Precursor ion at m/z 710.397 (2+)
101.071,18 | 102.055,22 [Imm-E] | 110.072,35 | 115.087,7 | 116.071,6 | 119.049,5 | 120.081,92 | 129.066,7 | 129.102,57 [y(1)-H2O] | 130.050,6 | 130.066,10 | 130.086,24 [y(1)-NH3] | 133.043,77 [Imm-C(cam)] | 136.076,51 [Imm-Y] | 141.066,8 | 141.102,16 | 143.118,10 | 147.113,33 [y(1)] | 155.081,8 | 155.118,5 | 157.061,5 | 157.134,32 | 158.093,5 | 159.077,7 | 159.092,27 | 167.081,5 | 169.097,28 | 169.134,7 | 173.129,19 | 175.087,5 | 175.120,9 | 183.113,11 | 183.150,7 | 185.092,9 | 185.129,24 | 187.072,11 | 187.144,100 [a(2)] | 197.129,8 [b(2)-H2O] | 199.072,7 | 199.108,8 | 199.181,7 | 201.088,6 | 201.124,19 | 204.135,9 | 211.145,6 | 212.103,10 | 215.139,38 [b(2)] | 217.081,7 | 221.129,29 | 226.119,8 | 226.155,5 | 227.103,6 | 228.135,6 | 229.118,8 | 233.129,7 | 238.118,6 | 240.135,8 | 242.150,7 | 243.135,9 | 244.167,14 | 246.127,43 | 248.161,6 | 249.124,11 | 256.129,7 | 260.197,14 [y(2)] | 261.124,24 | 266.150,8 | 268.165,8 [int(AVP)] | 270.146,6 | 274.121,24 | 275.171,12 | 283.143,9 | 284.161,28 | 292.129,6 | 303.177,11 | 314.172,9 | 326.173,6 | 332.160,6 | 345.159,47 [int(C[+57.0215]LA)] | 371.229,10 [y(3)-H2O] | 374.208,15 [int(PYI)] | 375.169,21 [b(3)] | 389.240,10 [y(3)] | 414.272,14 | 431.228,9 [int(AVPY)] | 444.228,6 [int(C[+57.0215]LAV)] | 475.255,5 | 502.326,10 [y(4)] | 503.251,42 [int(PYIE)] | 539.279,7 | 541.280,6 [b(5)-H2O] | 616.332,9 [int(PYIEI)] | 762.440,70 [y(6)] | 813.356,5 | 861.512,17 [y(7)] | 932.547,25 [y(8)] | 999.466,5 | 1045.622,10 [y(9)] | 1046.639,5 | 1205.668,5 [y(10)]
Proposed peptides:
  TLC[+57.0215]LAVPYIEIK 99%
Modified residues: carbamidomethylation on C3 | Elemental formula: C66H110N14O18S | Matched intensity: 45% | Cleavages seen: 9 of 11 | Neutral mass: 1418.779 Da

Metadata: The enzyme used for digestion was trypsin. The instrument in this experiment was Q Exactive HF.